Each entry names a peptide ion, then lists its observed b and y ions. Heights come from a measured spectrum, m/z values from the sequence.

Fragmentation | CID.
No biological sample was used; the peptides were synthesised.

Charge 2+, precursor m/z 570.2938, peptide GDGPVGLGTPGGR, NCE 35
175.119;1 [y1]  230.077;1 [b3]  232.140;1 [y2]
289.162;1 [y3]  327.130;1 [b4]  329.188;1 [y7++]
386.215;51 [y4]  407.233;1 [y9++]  426.198;18 [b5]
455.759;15 [y10++]  483.220;7 [b6]  484.270;30 [y11++]
487.262;18 [y5]  541.783;2 [y12++]  544.284;100 [y6]
596.304;31 [b7]  653.325;6 [b8]  657.368;17 [y7]
714.389;53 [y8]  754.373;16 [b9]  813.458;2 [y9]
851.426;1 [b10]  908.447;1 [b11]  910.510;1 [y10]
965.469;1 [b12]  967.532;1 [y11]

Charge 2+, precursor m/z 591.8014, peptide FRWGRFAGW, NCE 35
205.097;33 [y1]  262.119;20 [y2]  304.177;22 [b2]
333.156;2 [y3]  347.177;100 [y6++]  352.193;31 [b5++]
440.217;2 [y7++]  461.246;8 [b7++]  480.224;16 [y4]
489.756;46 [b8++]  490.256;24 [b3]  518.267;9 [y8++]
547.278;14 [b4]  636.325;4 [y5]  693.347;19 [y6]
703.379;3 [b5]  850.447;1 [b6]  879.426;67 [y7]
921.484;1 [b7]  978.506;34 [b8]  1035.527;1 [y8]

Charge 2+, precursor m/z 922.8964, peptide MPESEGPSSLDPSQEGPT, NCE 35
274.140;2 [y3]  358.143;3 [b3]  403.182;4 [y4]
445.175;1 [b4]  531.241;4 [y5]  574.218;8 [b5]
618.273;2 [y6]  631.239;4 [b6]  715.326;88 [y7]
728.292;1 [b7]  815.324;11 [b8]  830.353;54 [y8]
902.356;5 [b9]  943.437;5 [y9]  1015.440;51 [b10]
1030.469;11 [y10]  1117.501;1 [y11]  1130.467;100 [b11]
1214.554;6 [y12]  1227.520;1 [b12]  1271.575;14 [y13]
1314.552;6 [b13]  1400.618;3 [y14]  1442.610;15 [b14]
1487.650;4 [y15]  1571.653;19 [b15]  1616.692;1 [y16]
1628.674;15 [b16]

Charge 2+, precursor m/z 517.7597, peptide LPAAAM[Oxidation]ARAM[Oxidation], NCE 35
166.053;11 [y1]  211.144;7 [b2]  237.090;3 [y2]
282.181;8 [b3]  306.136;1 [y5++]  341.654;3 [y6++]
353.218;6 [b4]  377.173;1 [y7++]  393.191;5 [y3]
399.718;1 [b8++]  412.691;5 [y8++]  424.255;5 [b5]
435.237;12 [b9++]  461.218;100 [y9++]  464.229;12 [y4]
571.291;5 [b6]  611.264;12 [y5]  642.328;2 [b7]
682.301;21 [y6]  753.338;16 [y7]  798.429;2 [b8]
824.375;20 [y8]  869.466;9 [b9]  921.428;2 [y9]

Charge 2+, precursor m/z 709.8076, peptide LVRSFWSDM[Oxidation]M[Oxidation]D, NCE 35
213.160;1 [b2]  281.080;11 [y2]  302.184;1 [b5++]
369.261;19 [b3]  395.224;1 [b6++]  428.116;21 [y3]
456.293;6 [b4]  496.253;1 [b8++]  543.143;15 [y4]
569.771;10 [b9++]  603.361;46 [b5]  603.731;46 [y9++]
630.175;63 [y5]  643.289;51 [b10++]  653.266;3 [y10++]
789.441;100 [b6]  816.254;32 [y6]  876.473;27 [b7]
963.322;5 [y7]  991.500;23 [b8]  1050.354;17 [y8]
1138.535;19 [b9]  1206.455;9 [y9]  1285.570;1 [b10]
1305.524;1 [y10]

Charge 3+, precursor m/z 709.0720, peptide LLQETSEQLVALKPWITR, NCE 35
227.175;4 [b2]  276.167;1 [y2]  288.169;1 [y4++]
336.695;1 [y5++]  355.234;5 [b3]  389.251;1 [y3]
400.742;2 [y6++]  457.285;1 [y7++]  484.277;4 [b4]
492.803;6 [y8++]  542.337;5 [y9++]  585.324;4 [b5]
598.879;2 [y10++]  662.909;3 [y11++]  672.356;12 [b6]
672.383;12 [y5]  727.417;7 [b13++]  727.430;7 [y12++]
770.946;28 [y13++]  775.943;2 [b14++]  800.478;2 [y6]
801.399;1 [b7]  821.470;40 [y14++]  885.991;62 [y15++]
913.562;1 [y7]  929.457;1 [b8]  950.020;100 [y16++]
976.049;1 [b17++]  984.599;2 [y8]  1006.562;4 [y17++]
1042.542;1 [b9]  1083.667;1 [y9]  1141.610;1 [b10]
1196.751;1 [y10]  1212.647;1 [b11]  1325.731;1 [b12]
1453.826;1 [b13]  1453.853;1 [y12]

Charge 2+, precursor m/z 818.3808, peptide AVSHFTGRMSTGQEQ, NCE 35
258.145;6 [b3]  276.119;4 [y2]  395.204;5 [b4]
404.178;2 [y3]  428.725;1 [b8++]  461.199;5 [y4]
494.245;2 [b9++]  497.225;3 [y9++]  542.272;16 [b5]
547.748;2 [y10++]  562.247;7 [y5]  588.285;4 [b11++]
616.796;6 [b12++]  621.283;1 [y11++]  643.320;11 [b6]
649.279;6 [y6]  680.825;38 [b13++]  689.812;19 [y12++]
700.341;2 [b7]  733.328;34 [y13++]  745.346;100 [b14++]
780.319;7 [y7]  856.442;11 [b8]  936.420;7 [y8]
987.483;17 [b9]  993.442;21 [y9]  1074.515;12 [b10]
1094.490;37 [y10]  1175.563;12 [b11]  1232.584;9 [b12]
1241.558;30 [y11]  1360.643;10 [b13]  1378.617;2 [y12]
1465.649;2 [y13]  1489.685;3 [b14]

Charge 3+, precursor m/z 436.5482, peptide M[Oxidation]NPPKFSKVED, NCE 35
134.045;2 [y1]  262.086;16 [b2]  263.087;3 [y2]
289.145;1 [y5++]  292.647;2 [b5++]  359.138;3 [b3]
362.679;12 [y6++]  366.181;2 [b6++]  409.697;29 [b7++]
456.191;1 [b4]  473.744;1 [b8++]  475.253;20 [y8++]
490.251;2 [y4]  523.779;100 [y9++]  577.283;8 [y5]
580.801;10 [y10++]  584.286;3 [b5]  587.800;6 [b10++]
724.351;7 [y6]  731.354;1 [b6]  818.387;1 [b7]
852.446;1 [y7]  949.499;1 [y8]  1046.552;1 [y9]

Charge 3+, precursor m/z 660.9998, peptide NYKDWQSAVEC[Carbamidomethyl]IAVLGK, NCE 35
203.608;1 [b3++]  204.134;8 [y2]  244.166;1 [y5++]
261.121;1 [b4++]  278.114;3 [b2]  317.218;21 [y3]
354.161;1 [b5++]  380.723;4 [y7++]  406.208;3 [b3]
416.287;29 [y4]  418.190;3 [b6++]  445.244;7 [y8++]
461.706;3 [b7++]  487.324;15 [y5]  494.778;9 [y9++]
497.225;16 [b8++]  521.235;3 [b4]  530.297;7 [y10++]
546.759;19 [b9++]  573.813;5 [y11++]  600.408;11 [y6]
611.280;20 [b10++]  637.842;1 [y12++]  691.296;9 [b11++]
707.315;2 [b5]  747.838;8 [b12++]  760.439;23 [y7]
783.356;48 [b13++]  788.395;1 [y14++]  832.891;51 [b14++]
835.373;8 [b6]  852.443;8 [y15++]  889.433;100 [b15++]
889.481;100 [y8]  917.943;8 [b16++]  922.405;3 [b7]
988.550;17 [y9]  993.442;13 [b8]  1059.587;2 [y10]
1092.511;6 [b9]  1146.619;4 [y11]  1221.553;1 [b10]
1494.668;1 [b12]

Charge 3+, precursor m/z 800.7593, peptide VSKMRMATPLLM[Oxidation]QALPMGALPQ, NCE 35
244.129;5 [y2]  315.203;1 [b3]  357.213;1 [y3]
367.196;1 [b6++]  428.250;1 [y4]  446.243;1 [b4]
453.238;1 [b8++]  485.272;1 [y5]  558.307;1 [b10++]
602.344;1 [b5]  614.849;1 [b11++]  616.312;1 [y6]
688.367;1 [b12++]  713.365;3 [y7]  733.385;1 [b6]
752.396;3 [b13++]  787.914;2 [b14++]  804.422;1 [b7]
826.449;1 [y8]  844.456;5 [b15++]  892.983;1 [b16++]
897.486;1 [y9]  958.503;2 [b17++]  987.014;1 [b18++]
1002.522;1 [b9]  1022.532;6 [b19++]  1025.545;1 [y10]
1043.538;1 [y19++]  1079.074;100 [b20++]  1107.585;1 [y20++]
1115.606;1 [b10]  1127.601;3 [b21++]  1172.580;1 [y11]
1228.690;1 [b11]  1285.664;1 [y12]  1375.726;1 [b12]
1398.748;1 [y13]  1495.801;1 [y14]  1503.784;1 [b13]
1574.822;1 [b14]  1596.849;1 [y15]  1687.906;1 [b15]